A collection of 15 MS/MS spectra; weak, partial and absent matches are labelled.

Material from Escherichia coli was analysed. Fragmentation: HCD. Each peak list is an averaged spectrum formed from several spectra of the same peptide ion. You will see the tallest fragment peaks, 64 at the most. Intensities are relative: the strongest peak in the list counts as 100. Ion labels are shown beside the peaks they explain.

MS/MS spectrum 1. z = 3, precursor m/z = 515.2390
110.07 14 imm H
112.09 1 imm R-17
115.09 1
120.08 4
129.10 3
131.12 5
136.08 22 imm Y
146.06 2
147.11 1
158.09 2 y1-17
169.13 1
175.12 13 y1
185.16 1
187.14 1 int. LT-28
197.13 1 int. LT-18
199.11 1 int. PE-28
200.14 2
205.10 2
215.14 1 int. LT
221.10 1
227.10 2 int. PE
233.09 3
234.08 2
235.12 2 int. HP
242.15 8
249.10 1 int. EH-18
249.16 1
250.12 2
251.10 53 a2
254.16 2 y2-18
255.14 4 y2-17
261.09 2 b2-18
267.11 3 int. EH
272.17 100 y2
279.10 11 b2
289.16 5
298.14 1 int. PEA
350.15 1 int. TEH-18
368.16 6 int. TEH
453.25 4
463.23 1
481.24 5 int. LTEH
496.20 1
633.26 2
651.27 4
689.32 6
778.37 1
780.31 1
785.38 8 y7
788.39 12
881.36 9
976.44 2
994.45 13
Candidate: N[Deamidated]YLTEHPEATDPR
How sure: 90%
Protein match: D-tagatose-1,6-bisphosphate aldolase subunit GatY (gatY, P0C8J6) | Protein positions: 245-257

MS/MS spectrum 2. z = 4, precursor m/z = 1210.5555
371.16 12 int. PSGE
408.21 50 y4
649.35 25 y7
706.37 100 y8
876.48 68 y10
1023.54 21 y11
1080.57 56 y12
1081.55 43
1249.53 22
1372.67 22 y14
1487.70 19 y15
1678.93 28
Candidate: NGNPSGEGFTSGVTNN[Deamidated]GRDALRQN[Deamidated]GDGVGGSITYDYEGFGIGGAISSSK
How sure: 20%
Other possibilities: N[Deamidated]GNPSGEGFTSGVTNNGRDALRQN[Deamidated]GDGVGGSITYDYEGFGIGGAISSSK, 10%; N[Deamidated]GNPSGEGFTSGVTNN[Deamidated]GRDALRQNGDGVGGSITYDYEGFGIGGAISSSK, 10%

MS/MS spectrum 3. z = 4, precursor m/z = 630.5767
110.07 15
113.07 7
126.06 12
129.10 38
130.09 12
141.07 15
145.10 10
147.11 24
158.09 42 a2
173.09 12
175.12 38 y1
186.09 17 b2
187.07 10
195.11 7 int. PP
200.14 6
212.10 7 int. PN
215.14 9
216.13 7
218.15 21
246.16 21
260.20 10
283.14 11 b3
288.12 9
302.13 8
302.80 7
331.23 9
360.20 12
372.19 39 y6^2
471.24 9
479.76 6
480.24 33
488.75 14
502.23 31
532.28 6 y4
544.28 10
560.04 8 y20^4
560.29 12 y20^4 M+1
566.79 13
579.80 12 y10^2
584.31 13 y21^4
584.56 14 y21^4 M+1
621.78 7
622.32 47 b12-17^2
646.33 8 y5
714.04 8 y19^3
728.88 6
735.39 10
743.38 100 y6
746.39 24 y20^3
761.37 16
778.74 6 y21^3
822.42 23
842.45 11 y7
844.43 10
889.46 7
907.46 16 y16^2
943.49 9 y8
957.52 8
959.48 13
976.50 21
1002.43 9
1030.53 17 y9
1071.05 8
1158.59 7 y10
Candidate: NAPPPTKPVETQTQSTVPNKNDR
How sure: 99%

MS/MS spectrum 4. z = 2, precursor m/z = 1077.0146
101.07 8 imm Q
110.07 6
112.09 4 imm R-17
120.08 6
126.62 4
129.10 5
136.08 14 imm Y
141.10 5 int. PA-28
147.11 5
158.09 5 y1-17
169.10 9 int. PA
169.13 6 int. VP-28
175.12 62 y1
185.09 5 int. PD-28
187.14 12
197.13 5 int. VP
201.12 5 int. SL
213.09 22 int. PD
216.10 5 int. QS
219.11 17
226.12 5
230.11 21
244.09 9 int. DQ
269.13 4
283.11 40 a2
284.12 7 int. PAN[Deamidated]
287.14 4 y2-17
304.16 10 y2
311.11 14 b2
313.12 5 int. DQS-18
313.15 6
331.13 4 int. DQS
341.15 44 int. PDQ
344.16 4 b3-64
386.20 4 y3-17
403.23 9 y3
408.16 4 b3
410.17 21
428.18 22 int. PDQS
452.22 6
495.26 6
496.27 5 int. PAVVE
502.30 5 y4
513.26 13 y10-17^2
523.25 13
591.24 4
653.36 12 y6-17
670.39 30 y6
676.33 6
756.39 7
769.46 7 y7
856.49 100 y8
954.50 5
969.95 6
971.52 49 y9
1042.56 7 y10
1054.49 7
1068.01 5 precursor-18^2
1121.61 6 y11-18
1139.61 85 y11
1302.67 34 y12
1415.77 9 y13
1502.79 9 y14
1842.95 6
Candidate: M[Oxidation]YPDQSLYPAN[Deamidated]SVPAVVER
How sure: 99%
Protein match: Isocitrate lyase (aceA, P0A9G6) | Protein positions: 105-123

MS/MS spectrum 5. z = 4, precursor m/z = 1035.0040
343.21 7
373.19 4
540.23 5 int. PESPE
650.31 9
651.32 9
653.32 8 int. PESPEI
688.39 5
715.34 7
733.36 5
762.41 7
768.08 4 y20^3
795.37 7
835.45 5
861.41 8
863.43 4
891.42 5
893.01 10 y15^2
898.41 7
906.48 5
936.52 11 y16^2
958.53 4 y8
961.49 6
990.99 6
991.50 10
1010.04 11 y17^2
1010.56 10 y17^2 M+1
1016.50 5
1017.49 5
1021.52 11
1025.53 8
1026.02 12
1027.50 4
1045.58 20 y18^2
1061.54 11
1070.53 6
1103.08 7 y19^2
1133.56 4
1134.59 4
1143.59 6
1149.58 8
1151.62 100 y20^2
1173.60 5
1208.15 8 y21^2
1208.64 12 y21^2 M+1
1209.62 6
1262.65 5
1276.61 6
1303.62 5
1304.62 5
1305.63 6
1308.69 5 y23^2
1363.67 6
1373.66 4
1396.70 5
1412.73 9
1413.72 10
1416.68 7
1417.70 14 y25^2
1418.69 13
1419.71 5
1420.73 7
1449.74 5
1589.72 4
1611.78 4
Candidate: N[Deamidated]MPESPEIFEQAM[Oxidation]SNLPDAFSPQLLFLDADRNTLIR
How sure: 70%
Other possibilities: N[Deamidated]M[Oxidation]PESPEIFEQAMSNLPDAFSPQLLFLDADRNTLIR, 20%
Protein match: RNase adapter protein RapZ (rapZ, P0A894) | Protein positions: 59-94

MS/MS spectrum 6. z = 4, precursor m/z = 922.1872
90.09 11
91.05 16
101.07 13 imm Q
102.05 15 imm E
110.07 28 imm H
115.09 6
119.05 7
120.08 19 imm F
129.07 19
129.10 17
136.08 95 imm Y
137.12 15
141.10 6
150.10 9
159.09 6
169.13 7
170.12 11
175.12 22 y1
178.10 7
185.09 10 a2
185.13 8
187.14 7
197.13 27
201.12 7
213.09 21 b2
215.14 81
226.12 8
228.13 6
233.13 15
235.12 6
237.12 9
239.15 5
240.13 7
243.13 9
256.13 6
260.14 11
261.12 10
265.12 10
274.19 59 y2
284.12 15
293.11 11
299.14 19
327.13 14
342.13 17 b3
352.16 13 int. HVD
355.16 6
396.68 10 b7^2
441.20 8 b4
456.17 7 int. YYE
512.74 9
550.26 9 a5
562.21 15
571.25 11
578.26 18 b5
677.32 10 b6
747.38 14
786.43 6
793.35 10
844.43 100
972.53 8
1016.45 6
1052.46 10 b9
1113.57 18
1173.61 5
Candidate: PDEVHVDPYLCTYYYEINN[Deamidated]QKPPFN[Deamidated]DVRVR
How sure: 35%
Other possibilities: PDEVHVDPYLCTYYYEIN[Deamidated]N[Deamidated]QKPPFNDVRVR, 30%; PDEVHVDPYLCTYYYEIN[Deamidated]NQKPPFN[Deamidated]DVRVR, 25%
Protein match: Periplasmic oligopeptide-binding protein OppA (oppA, P23843) | Protein positions: 287-316

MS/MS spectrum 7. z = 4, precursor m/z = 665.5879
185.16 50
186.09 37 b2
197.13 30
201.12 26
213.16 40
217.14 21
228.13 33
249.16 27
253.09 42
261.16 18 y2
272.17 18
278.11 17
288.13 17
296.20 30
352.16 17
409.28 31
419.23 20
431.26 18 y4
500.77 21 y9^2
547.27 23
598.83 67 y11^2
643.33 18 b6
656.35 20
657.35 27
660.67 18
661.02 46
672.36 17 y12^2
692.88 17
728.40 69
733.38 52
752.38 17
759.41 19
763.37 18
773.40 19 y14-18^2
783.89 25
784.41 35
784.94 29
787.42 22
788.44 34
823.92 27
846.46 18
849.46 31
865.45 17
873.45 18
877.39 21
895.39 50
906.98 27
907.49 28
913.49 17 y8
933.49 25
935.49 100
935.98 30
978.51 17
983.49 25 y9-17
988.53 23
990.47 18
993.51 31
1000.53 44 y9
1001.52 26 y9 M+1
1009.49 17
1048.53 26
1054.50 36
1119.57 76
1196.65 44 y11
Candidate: NADTKLPNGANYGFPVSTMHIVANK
How sure: 50%
Other possibilities: NANTKLPN[Deamidated]GANYGFPVSTMHIVANK, 15%; NAN[Deamidated]TKLPNGANYGFPVSTMHIVANK, 15%

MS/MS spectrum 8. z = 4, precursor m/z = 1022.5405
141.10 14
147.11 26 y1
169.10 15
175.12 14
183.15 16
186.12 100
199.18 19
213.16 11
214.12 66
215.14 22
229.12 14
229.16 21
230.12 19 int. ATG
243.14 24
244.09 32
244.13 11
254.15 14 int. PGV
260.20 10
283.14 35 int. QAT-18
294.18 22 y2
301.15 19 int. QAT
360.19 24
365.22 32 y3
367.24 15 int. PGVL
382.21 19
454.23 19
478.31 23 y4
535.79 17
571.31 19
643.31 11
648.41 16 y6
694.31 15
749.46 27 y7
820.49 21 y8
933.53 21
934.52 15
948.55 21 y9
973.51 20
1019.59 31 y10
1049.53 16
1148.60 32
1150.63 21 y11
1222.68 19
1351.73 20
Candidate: N[Deamidated]VSVN[Deamidated]EPFFQGHFPGKPIFPGVLILEAMAQATGILAFK
How sure: 55%
Other possibilities: NVSVN[Deamidated]EPFFQ[Deamidated]GHFPGKPIFPGVLILEAMAQATGILAFK, 35%
Protein match: 3-hydroxyacyl-[acyl-carrier-protein] dehydratase FabZ (fabZ, P0A6Q6) | Protein positions: 43-80

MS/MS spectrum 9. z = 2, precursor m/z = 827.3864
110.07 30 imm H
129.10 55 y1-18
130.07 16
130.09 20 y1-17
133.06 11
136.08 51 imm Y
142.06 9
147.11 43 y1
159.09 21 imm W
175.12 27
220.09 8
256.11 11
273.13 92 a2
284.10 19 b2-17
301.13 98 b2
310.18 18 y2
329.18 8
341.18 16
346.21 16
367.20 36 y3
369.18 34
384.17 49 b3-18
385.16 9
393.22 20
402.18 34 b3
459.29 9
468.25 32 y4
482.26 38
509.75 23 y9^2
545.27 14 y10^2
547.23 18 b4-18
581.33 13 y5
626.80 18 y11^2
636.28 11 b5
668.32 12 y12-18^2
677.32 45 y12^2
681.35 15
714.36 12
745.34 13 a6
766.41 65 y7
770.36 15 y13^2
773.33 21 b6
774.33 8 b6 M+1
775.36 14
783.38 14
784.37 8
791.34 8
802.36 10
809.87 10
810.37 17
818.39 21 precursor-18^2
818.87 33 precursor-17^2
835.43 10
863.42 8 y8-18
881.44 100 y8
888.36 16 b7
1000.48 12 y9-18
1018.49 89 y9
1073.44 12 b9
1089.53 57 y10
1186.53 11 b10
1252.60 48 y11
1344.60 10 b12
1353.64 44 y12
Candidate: NWTYAHN[Deamidated]GQLTGYK
How sure: 99%
Protein match: Putative glutamine amidotransferase YafJ (yafJ, Q47147) | Protein positions: 102-115

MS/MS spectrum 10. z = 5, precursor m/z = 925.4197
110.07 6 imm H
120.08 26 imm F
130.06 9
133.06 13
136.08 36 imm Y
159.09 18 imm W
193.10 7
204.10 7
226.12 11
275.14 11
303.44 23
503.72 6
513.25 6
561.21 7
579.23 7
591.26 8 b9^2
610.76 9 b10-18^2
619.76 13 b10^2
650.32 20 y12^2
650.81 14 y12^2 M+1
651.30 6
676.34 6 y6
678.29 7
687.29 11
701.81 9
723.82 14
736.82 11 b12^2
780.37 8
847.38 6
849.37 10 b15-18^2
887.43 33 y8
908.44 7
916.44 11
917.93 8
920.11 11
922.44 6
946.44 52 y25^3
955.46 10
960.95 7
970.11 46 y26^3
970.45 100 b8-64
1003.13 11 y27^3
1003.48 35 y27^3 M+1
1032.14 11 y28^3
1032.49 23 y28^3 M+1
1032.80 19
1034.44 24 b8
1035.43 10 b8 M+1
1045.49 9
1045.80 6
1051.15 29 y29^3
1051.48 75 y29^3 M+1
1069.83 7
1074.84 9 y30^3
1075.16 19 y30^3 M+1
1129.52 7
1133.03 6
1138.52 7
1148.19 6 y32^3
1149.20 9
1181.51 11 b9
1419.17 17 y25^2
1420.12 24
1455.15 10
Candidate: M[Oxidation]RNDIDSWFGYAGSVAPSDIYNLDRSDFDFGAHPNPSGPYR
How sure: 90%

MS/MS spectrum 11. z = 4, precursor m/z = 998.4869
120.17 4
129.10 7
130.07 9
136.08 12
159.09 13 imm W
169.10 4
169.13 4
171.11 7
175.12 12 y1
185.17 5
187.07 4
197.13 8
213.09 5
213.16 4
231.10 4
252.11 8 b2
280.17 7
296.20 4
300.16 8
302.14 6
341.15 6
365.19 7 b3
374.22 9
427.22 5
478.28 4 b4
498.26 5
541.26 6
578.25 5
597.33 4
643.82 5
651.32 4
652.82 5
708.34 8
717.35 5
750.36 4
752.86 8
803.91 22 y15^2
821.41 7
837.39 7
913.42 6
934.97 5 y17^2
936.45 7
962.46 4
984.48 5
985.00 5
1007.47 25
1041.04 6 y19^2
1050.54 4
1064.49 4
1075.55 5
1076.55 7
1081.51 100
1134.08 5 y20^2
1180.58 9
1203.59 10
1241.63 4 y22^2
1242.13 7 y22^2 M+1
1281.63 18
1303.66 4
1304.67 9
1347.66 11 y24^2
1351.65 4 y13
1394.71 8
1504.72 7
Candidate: NHLLTN[Deamidated]TNTWTPDSQWLVFDVRPSGASFTGETIER
How sure: 45%
Other possibilities: NHLLTNTN[Deamidated]TWTPDSQWLVFDVRPSGASFTGETIER, 45%
Protein match: Uncharacterized protein YidR (yidR, P31455) | Protein positions: 21-55

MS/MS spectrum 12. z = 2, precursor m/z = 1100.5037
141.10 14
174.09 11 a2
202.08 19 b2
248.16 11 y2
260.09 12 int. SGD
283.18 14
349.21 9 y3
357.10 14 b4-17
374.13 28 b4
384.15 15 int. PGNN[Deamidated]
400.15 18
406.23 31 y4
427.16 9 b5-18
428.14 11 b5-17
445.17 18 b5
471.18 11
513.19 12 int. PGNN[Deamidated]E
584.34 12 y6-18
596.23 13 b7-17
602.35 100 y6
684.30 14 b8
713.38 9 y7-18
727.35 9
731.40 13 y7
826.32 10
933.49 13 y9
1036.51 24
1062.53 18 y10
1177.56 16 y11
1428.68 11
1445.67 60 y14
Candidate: NSGDAPAAAPGNN[Deamidated]ETTEPVGTTK
How sure: 90%
Other possibilities: NSGDAPAAAPGN[Deamidated]NETTEPVGTTK, 10%
Protein match: Intermembrane phospholipid transport system binding protein MlaD (mlaD, P64604) | Protein positions: 161-183

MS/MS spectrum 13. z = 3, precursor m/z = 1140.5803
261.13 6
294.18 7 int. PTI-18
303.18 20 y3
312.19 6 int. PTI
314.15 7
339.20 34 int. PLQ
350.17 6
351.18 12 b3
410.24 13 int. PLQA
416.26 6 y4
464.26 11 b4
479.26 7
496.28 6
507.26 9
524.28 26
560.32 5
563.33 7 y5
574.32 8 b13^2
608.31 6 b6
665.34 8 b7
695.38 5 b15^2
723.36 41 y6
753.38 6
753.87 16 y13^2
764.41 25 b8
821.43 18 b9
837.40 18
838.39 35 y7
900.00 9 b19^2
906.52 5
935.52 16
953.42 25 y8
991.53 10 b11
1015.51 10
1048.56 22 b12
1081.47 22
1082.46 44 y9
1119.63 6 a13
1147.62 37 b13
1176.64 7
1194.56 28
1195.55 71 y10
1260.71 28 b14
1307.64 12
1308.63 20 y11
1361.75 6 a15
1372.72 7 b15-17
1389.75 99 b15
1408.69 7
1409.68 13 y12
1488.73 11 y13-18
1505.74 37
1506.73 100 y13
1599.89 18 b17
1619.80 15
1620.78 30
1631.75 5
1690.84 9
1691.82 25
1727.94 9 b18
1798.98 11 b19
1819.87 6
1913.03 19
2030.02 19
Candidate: NVHLSGGVGIGGVLEPLQAN[Deamidated]PTIIEDN[Deamidated]C[Carbamidomethyl]FIGAR
How sure: 99%
Protein match: 2,3,4,5-tetrahydropyridine-2,6-dicarboxylate N-succinyltransferase (dapD, P0A9D8) | Protein positions: 155-187

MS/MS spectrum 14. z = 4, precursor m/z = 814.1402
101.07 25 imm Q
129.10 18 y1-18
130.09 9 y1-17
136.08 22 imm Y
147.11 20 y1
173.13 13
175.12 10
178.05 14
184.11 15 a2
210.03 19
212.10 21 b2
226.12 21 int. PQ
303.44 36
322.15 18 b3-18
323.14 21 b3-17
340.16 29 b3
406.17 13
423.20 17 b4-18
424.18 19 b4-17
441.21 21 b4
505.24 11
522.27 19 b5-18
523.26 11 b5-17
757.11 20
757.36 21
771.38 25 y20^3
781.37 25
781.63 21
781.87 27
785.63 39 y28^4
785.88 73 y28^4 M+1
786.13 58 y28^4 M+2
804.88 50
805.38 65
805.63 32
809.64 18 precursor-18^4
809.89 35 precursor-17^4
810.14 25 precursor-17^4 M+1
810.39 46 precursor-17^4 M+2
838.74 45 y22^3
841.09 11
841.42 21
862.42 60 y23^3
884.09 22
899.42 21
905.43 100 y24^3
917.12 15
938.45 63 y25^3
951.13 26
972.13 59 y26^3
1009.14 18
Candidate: NPQTVEASDSSNPM[Oxidation]VDRSTIQRDAQLSYK
How sure: 90%

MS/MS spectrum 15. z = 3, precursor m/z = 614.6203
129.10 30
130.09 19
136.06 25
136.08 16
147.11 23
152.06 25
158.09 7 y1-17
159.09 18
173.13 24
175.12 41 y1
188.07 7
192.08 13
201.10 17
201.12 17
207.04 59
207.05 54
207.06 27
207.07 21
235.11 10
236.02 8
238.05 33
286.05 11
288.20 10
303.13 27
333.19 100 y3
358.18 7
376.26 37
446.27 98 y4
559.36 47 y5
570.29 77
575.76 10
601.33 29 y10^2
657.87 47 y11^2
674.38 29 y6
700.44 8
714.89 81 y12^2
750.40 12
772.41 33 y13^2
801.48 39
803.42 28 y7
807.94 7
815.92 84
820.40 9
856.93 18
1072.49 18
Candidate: MS[Phospho]N[Deamidated]NIRIEEDLLGTR
How sure: 90%
Other possibilities: MS[Phospho]NN[Deamidated]IRIEEDLLGTR, 10%
Protein match: Aspartate ammonia-lyase (aspA, P0AC38) | Protein positions: 1-15